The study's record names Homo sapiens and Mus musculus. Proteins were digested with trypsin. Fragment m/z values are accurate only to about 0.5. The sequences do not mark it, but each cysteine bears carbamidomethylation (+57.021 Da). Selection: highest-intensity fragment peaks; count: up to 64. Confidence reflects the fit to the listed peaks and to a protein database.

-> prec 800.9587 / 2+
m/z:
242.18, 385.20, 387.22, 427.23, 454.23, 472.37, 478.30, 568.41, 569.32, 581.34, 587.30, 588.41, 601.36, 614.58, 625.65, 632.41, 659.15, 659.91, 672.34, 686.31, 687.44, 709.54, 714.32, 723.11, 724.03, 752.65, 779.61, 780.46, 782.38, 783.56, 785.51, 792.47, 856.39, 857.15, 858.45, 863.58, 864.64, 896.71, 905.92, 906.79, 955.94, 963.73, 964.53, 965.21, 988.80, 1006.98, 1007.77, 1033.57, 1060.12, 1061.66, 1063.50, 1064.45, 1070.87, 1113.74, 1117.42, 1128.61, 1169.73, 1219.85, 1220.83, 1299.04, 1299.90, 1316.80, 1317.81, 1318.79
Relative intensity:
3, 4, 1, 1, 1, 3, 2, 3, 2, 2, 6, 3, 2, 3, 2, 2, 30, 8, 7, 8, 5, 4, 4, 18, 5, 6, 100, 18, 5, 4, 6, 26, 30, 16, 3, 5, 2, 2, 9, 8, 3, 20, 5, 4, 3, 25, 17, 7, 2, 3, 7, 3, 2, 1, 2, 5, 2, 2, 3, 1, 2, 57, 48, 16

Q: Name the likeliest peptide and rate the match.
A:
- [Carbamyl]-LKPWGLFEVLVEK (confidence 0.85)

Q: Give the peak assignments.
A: y5 at 587.30, y7 at 863.58, y9 at 1033.57, y10 at 1219.85, y11 at 1316.80, y11²⁺ at 659.15, y12²⁺ at 723.11, b4 at 568.41, y5 13C at 588.41, y7 13C at 864.64, y11 13C at 1317.81

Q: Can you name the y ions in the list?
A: y5, y7, y9, y10, y11 and y12.